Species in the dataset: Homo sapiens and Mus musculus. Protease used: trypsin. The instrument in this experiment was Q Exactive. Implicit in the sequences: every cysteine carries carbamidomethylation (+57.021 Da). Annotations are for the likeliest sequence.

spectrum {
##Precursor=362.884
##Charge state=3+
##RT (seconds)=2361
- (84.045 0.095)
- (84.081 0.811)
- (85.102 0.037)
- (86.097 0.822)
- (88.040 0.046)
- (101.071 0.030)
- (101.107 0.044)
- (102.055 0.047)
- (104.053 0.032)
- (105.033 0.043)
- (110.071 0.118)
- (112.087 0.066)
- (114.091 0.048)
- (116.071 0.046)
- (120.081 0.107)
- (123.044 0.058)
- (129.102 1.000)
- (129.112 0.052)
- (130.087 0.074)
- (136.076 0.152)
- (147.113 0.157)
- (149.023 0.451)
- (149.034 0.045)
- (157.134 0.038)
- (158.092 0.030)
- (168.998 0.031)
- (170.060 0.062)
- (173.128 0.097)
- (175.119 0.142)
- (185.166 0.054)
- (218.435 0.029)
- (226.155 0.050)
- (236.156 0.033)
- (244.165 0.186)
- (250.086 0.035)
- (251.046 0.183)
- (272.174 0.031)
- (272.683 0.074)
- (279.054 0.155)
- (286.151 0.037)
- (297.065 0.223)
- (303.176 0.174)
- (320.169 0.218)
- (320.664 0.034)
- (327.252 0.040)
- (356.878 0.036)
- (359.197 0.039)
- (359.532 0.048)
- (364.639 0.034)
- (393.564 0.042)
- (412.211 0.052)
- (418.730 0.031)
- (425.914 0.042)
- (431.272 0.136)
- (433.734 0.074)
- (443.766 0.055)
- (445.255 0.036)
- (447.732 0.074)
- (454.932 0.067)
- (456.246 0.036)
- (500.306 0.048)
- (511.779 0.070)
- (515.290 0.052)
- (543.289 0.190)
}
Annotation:
y(1)	175.12
y(2)	303.18
y(3)	431.27
y(4)(2+)	272.68
y(7)(2+)	443.77
y(8)(2+)	500.31
b(5)	543.29
y(1)-NH3	158.09
y(2)-NH3	286.15
a(2)	173.13
a(5)	515.29
prec-H2O(3+)	356.88
Imm-E-H2O	84.05
Imm-K-NH3	84.08
Imm-L/I	86.10
Imm-Q	101.07
Imm-K	101.11
Imm-E	102.06
Imm-R-NH3	112.09
Shortlist:
#1 SLRGELKQR, 0.99
Monoisotopic mass: 1085.6305 Da; Bonds covered: 6 of 8; Species: Homo sapiens; Observed mass: 1085.630 Da; Residues the ladder does not order: R3-E5